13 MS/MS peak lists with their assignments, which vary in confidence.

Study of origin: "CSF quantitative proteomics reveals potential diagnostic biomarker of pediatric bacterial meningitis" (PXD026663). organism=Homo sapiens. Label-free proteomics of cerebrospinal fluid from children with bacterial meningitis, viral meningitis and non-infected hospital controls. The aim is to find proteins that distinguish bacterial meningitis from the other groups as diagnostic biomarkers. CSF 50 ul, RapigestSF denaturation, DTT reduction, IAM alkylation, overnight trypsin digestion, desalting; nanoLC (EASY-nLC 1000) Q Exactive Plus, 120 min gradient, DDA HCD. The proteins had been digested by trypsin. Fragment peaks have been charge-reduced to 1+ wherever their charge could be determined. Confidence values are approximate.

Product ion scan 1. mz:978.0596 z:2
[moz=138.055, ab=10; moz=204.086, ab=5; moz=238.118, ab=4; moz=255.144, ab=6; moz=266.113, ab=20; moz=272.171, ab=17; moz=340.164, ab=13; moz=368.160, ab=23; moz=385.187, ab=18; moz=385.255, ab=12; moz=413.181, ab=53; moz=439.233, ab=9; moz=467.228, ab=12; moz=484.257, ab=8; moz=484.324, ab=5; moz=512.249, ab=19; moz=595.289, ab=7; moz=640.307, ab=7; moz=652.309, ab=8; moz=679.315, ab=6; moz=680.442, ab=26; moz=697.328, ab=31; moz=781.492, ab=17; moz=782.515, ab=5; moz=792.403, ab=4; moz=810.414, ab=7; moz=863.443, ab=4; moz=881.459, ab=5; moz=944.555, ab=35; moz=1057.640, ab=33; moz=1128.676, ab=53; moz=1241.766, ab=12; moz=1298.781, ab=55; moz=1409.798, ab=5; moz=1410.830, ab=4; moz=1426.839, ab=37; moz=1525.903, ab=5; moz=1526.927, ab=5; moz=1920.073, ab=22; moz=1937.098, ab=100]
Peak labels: no assignments
Peptide call: not identified
Observed mass: 1954.105 Da

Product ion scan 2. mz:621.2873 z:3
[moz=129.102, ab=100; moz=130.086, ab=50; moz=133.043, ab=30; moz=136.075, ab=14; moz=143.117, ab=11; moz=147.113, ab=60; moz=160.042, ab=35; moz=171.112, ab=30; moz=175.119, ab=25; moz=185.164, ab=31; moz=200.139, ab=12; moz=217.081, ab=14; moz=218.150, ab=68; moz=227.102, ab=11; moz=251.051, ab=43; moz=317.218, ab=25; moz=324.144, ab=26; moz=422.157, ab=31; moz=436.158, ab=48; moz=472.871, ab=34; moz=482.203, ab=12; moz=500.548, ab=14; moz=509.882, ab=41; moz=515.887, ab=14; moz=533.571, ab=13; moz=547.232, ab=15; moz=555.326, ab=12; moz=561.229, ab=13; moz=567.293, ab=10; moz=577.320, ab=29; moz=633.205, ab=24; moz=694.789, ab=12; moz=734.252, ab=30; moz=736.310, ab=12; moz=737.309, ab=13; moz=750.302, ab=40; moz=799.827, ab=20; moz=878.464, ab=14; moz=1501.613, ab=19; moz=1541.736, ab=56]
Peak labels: [(147.113, "y1"), (218.150, "y2"), (317.218, "y3"), (555.326, "y5"), (878.464, "y7"), (633.205, "b5"), (734.252, "b6"), (436.158, "b7²⁺"), (561.229, "b9²⁺"), (129.102, "y1-H2O"), (130.086, "y1-NH3"), (200.139, "y2-H2O"), (133.043, "imm C(cam)")]
Peptide call: M(ox)D(-h2o)VC(cam)ETHLHWHTVAK
Confidence: tentative
Other candidates: M(ox)DVC(cam)E(-h2o)THLHWHTVAK (speculative); M(ox)DVC(cam)ET(-h2o)HLHWHTVAK (speculative)
The fragments leave the site open.
Observed mass: 1860.840 Da

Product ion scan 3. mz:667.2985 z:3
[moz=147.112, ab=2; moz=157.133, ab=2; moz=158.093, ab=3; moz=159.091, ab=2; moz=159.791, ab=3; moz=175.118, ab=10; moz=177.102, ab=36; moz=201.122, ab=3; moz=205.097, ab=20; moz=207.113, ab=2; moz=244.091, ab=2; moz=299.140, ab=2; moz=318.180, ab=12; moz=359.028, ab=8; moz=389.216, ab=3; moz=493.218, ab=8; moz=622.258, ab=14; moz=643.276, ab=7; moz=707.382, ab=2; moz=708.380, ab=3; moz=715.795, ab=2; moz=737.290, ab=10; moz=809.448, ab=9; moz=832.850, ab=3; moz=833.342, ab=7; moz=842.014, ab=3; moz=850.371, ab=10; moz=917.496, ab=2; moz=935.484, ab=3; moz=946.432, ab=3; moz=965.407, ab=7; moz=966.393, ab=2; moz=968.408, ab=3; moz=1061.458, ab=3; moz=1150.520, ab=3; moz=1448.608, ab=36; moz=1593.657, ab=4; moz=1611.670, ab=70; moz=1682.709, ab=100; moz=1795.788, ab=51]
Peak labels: [(175.118, "y1"), (493.218, "y4"), (622.258, "y5"), (737.290, "y6"), (850.371, "y7"), (643.276, "y11²⁺"), (1448.608, "y12"), (1611.670, "y13"), (1682.709, "y14"), (1795.788, "y15"), (205.097, "b2"), (318.180, "b3"), (389.216, "b4"), (1150.520, "b10"), (158.093, "y1-NH3"), (833.342, "y7-NH3"), (715.795, "y12-H2O²⁺"), (1593.657, "y13-H2O"), (832.850, "y14-H2O²⁺"), (177.102, "a2")]
Peptide call: GFLAYYQAVDLDEC(cam)ASR plus a sodium ion in place of a proton (+21.982 Da), site not determined
Confidence: good
Observed mass: 1998.874 Da

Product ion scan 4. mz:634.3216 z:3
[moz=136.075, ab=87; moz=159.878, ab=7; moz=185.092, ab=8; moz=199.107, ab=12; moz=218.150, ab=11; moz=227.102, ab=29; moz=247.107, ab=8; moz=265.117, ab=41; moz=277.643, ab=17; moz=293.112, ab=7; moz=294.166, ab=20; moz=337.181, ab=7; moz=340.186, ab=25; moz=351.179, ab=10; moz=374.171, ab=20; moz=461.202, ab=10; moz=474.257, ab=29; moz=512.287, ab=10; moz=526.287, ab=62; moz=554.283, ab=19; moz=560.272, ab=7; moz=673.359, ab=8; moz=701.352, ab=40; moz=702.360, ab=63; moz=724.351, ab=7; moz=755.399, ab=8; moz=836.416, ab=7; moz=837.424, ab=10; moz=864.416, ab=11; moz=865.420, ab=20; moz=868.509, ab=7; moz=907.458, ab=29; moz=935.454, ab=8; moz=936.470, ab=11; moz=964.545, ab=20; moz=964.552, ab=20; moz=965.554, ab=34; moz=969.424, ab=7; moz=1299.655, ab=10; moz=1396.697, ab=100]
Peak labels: [(474.257, "y4"), (724.351, "y6"), (837.424, "y7"), (1299.655, "y11"), (1396.697, "y12"), (755.399, "y13²⁺"), (293.112, "b2"), (836.416, "b7"), (374.171, "b3-H2O"), (265.117, "a2"), (461.202, "int(PSFE)"), (560.272, "int(PSFEV)"), (673.359, "int(PSFEVI)"), (136.075, "imm Y")]
Peptide call: EYVLPSFEVIVEPTEK with a sodium ion in place of a proton (+21.982 Da); the site is not settled
Confidence: good
Observed mass: 1899.943 Da

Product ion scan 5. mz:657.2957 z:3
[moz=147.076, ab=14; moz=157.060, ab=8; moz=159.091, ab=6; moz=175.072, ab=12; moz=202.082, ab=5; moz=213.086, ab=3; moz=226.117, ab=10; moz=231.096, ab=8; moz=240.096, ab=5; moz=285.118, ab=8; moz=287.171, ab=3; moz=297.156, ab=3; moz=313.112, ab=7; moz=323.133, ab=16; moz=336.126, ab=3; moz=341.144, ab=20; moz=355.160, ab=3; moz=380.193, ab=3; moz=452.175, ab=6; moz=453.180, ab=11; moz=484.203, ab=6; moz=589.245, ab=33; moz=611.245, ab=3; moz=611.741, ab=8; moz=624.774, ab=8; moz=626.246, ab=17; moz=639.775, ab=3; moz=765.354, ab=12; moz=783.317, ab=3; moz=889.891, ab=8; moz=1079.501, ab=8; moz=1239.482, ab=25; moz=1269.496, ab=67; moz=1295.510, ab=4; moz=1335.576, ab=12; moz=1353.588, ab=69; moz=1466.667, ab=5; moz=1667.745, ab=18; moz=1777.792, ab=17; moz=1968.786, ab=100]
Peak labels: [(589.245, "y5"), (783.317, "y7"), (1353.588, "y12"), (1466.667, "y13"), (1667.745, "y16"), (175.072, "b2"), (1335.576, "y12-H2O"), (1777.792, "y17-H2O"), (889.891, "y17-NH3²⁺"), (157.060, "b2-H2O"), (285.118, "b3-H2O"), (147.076, "a2"), (202.082, "int(GGS)"), (355.160, "int(PQE)"), (484.203, "int(PQEE)")]
Peptide call: SSQGGSLPSEEKGHPQEES
Confidence: good
Mods: none
Mass error: -0.4 ppm
Intensity explained: 38%
Observed mass: 1968.865 Da
Stretches of unproven order: G4-S6, P8-K12, G13-H14, P15-S19

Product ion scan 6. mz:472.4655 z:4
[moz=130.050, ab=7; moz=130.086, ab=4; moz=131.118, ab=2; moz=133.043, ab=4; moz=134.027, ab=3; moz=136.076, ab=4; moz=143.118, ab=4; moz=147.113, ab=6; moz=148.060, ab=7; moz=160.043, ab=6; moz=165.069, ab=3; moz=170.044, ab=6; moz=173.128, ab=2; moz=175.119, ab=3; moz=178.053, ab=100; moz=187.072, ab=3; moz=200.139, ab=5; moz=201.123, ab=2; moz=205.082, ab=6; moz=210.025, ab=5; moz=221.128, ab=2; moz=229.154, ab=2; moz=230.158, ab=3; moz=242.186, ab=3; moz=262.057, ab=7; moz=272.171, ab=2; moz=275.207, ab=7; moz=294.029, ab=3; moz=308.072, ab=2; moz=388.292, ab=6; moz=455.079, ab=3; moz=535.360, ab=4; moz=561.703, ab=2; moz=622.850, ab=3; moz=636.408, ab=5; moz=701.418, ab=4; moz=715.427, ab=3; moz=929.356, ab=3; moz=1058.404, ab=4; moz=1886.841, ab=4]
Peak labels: [(147.113, "y1"), (275.207, "y2"), (388.292, "y3"), (535.360, "y4"), (636.408, "y5"), (308.072, "b2"), (561.703, "b9²⁺"), (130.086, "y1-NH3"), (929.356, "b8-CH4SO"), (1058.404, "b9-CH4SO"), (1886.841, "precursor"), (133.043, "imm C(cam)")]
Peptide call: M(ox)C(cam)TAFHDNEETFLKK
Confidence: good
Mods: oxidation on M1 and carbamidomethylation on C2
Mass error: -0.5 ppm
Intensity explained: 20%
Observed mass: 1885.833 Da
Stretches of unproven order: M1-C2, T3-E9

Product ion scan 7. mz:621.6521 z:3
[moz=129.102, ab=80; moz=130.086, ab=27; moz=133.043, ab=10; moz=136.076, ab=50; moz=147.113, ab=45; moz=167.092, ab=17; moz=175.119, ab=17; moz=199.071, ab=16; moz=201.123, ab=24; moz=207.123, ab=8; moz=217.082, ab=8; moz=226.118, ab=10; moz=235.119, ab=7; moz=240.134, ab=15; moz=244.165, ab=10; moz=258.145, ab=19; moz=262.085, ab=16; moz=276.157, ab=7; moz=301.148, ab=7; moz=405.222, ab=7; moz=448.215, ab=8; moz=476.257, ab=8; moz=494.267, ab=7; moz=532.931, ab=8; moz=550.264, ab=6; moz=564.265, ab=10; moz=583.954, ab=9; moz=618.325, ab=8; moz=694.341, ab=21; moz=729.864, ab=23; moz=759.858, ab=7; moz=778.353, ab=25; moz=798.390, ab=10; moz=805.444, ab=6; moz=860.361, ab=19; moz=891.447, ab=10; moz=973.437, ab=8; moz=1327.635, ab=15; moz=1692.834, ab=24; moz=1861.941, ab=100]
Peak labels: [(147.113, "y1"), (276.157, "y2"), (494.267, "y8²⁺"), (694.341, "y12²⁺"), (729.864, "y13²⁺"), (798.390, "y14²⁺"), (1692.834, "y15"), (583.954, "y16³⁺"), (405.222, "b4"), (476.257, "b5"), (564.265, "b11²⁺"), (1327.635, "b13"), (129.102, "y1-H2O"), (130.086, "y1-NH3"), (258.145, "y2-H2O")]
Peptide call: LGPHAGDVEGH(cam)LSFLEK
Confidence: fair
Observed mass: 1861.934 Da

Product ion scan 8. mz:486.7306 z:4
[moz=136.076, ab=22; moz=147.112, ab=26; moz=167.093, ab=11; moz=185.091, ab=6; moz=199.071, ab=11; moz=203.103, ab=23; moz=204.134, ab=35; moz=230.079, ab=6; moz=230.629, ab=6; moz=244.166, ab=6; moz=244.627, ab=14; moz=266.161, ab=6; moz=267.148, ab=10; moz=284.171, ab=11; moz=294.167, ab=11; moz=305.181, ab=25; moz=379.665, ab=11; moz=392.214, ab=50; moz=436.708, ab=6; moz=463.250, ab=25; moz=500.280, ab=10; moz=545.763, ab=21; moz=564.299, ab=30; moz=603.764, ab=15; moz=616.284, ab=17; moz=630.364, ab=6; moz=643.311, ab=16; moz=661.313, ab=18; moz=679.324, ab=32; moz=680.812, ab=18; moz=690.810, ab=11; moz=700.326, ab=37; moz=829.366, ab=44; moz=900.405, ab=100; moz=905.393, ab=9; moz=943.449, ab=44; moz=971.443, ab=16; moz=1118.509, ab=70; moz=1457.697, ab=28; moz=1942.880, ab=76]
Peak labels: [(147.112, "y1"), (204.134, "y2"), (305.181, "y3"), (392.214, "y4"), (463.250, "y5"), (564.299, "y6"), (679.324, "y7"), (294.167, "b2"), (244.627, "b3²⁺"), (700.326, "b5"), (829.366, "b6"), (900.405, "b7"), (971.443, "b8"), (1118.509, "b9"), (690.810, "b11²⁺"), (661.313, "y7-H2O"), (943.449, "a8")]
Peptide call: HRH(cam)PDEAAFFDTASTGK
Confidence: speculative
Other candidates: (cam)-HRHPDEAAFFDTASTGK (speculative)
The fragments leave the site open.
Observed mass: 1942.893 Da

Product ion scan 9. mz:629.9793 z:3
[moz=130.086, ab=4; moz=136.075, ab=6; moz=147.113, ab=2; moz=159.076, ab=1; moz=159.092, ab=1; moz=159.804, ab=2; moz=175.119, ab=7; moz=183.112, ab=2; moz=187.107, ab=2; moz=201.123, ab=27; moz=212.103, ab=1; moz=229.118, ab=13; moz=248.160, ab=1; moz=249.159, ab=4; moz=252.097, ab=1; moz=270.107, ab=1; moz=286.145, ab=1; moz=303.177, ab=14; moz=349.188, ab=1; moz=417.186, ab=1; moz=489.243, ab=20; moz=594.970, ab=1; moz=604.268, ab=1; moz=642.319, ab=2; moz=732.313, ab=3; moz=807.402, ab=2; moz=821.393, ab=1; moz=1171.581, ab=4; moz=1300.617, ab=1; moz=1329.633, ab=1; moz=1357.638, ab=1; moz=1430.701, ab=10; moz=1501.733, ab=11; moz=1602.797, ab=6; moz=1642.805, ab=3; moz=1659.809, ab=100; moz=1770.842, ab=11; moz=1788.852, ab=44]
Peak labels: no assignments
Peptide call: no confident match
Observed mass: 1886.916 Da

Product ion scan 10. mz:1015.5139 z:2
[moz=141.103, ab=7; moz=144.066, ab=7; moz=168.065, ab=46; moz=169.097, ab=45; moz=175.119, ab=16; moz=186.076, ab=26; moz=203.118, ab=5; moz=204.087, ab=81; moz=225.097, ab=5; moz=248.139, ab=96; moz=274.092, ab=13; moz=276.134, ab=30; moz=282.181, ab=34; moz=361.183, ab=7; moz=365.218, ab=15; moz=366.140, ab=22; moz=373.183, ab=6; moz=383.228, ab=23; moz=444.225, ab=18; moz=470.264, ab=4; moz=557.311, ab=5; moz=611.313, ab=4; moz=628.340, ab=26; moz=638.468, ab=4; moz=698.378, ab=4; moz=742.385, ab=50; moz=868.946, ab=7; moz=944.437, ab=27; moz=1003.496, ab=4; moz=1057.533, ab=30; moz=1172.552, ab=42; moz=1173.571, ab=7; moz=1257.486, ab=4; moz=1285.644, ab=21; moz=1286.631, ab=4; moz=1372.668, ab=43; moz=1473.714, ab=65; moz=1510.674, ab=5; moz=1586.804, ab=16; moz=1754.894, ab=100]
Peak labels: [(175.119, "y1"), (361.183, "y3"), (628.340, "y6"), (742.385, "y7"), (944.437, "y9"), (1057.533, "y10"), (1172.552, "y11"), (1285.644, "y12"), (1372.668, "y13"), (1473.714, "y14"), (1586.804, "y15"), (1754.894, "y17"), (276.134, "b2"), (373.183, "b3"), (444.225, "b4"), (557.311, "b5"), (611.313, "y6-NH3"), (868.946, "y17-H2O²⁺"), (248.139, "a2"), (141.103, "int(PA-CO)"), (169.097, "int(PA)"), (282.181, "int(PAL)"), (383.228, "int(PALT)"), (470.264, "int(PALTS)")]
Peptide call: (cam)-AFPALTSLDLSDNPGLGER
Confidence: fair
Observed mass: 2029.013 Da

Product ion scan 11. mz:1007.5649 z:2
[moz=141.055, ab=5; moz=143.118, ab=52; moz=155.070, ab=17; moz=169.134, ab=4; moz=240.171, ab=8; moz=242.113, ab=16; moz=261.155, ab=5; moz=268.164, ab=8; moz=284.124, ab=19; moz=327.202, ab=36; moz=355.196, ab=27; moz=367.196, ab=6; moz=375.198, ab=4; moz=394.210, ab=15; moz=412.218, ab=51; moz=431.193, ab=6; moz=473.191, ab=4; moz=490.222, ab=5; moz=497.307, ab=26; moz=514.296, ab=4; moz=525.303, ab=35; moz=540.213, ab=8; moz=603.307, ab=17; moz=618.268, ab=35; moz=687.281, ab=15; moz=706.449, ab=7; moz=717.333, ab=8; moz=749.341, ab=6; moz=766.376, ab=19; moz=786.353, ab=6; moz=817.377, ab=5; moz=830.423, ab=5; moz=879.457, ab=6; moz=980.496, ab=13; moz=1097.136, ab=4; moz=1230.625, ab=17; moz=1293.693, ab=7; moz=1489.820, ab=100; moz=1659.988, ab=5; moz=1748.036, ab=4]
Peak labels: [(261.155, "y2"), (375.198, "y3"), (490.222, "y4"), (603.307, "y5"), (766.376, "y6"), (879.457, "y7"), (980.496, "y8"), (1293.693, "y11"), (1489.820, "y13"), (268.164, "b2"), (355.196, "b3"), (412.218, "b4"), (525.303, "b5"), (473.191, "y4-NH3"), (749.341, "y6-NH3"), (394.210, "b4-H2O"), (143.118, "a1"), (240.171, "a2"), (327.202, "a3"), (497.307, "a5"), (242.113, "int(PSG)")]
Peptide call: (cam)-LPSGLPVSLLTLYLDNNK
Confidence: fair
Observed mass: 2013.115 Da

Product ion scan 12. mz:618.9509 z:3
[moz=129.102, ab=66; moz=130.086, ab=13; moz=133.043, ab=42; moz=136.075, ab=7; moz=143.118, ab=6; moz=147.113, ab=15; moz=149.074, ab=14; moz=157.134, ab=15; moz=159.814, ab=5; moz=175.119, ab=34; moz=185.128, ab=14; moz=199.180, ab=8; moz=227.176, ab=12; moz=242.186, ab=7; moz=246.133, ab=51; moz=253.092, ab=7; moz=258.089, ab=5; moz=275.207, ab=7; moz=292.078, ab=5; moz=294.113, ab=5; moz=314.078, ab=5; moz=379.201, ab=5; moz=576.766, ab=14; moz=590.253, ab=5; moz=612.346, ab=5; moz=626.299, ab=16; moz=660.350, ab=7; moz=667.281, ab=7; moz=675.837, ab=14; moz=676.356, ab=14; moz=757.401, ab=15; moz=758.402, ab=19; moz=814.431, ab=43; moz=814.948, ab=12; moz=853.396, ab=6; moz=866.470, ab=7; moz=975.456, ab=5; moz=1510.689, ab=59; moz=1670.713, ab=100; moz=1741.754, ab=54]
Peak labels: no assignments
Peptide call: unassigned
Observed mass: 1853.831 Da

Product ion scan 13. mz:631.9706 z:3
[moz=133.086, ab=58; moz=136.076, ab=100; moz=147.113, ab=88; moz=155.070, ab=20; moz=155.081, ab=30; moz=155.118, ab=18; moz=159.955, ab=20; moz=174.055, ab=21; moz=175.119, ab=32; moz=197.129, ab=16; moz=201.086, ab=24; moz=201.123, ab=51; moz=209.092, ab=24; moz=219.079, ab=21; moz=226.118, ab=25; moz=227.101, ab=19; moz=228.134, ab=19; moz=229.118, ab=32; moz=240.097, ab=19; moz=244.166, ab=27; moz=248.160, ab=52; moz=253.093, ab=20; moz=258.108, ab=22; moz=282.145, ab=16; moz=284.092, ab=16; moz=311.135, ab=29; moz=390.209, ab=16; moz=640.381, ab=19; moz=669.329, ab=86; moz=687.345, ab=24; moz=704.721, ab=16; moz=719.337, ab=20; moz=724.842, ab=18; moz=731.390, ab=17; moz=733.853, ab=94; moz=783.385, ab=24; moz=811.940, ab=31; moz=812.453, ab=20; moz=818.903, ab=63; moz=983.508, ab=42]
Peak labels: [(175.119, "y1"), (731.390, "y6"), (669.329, "y12²⁺"), (733.853, "y13²⁺"), (783.385, "y14²⁺"), (818.903, "y15²⁺"), (258.108, "b2"), (724.842, "y13-H2O²⁺"), (240.097, "b2-H2O"), (311.135, "b3-H2O")]
Peptide call: EQAVEGGEVELSC(cam)LVPR plus a sodium ion in place of a proton (+21.982 Da), site not determined
Confidence: tentative
Observed mass: 1892.890 Da